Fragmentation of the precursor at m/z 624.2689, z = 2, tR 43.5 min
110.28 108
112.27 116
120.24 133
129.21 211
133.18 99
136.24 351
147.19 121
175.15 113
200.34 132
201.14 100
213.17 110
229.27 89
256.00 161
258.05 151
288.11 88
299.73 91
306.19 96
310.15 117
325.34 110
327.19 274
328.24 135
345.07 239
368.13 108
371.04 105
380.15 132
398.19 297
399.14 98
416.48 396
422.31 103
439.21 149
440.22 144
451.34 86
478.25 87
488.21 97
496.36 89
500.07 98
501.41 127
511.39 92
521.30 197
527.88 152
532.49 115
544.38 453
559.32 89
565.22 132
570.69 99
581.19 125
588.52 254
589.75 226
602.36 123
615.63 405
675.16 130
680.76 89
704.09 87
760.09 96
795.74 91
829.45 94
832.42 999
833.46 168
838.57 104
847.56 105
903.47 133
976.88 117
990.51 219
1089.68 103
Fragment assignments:
* 175.15 = y1
* 521.30 = y3
* 832.42 = y6
* 903.47 = y7
* 990.51 = y8
* 544.38 = y9²⁺
* 258.05 = b2
* 345.07 = b3
* 327.19 = b3-H2O
* 398.19 = b4-H2O
* 133.18 = a1
* 615.63 = parent-H2O²⁺
* 399.14 = b4-H2O iso1
* 833.46 = y6 iso1
Suggested sequence: C[Carbamidomethyl]PSAPVDWC[Carbamidomethyl]R - very strong, 99%
PTMs: carbamidomethylation on C1 and carbamidomethylation on C9
Chemical formula: C52H78N16O16S2
Monoisotopic mass: 1246.5223 Da
Explained intensity: 37%
Bonds covered: 6 of 9
Source protein: Arginine biosynthesis bifunctional protein ArgJ (argJ, A0AAX3WFL6)
Protein positions: 60-69
Order taken from the database: P5-D7, W8-C9

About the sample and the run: This one is from Methylorubrum extorquens PA1. Sample conditions: strain: PA1; material: bacterial cells. The peptides result from digestion with trypsin. Tandem mass spectra were obtained on Orbitrap Fusion by means of HCD fragmentation. Fragments were measured at unit resolution, so match them within 0.5 m/z.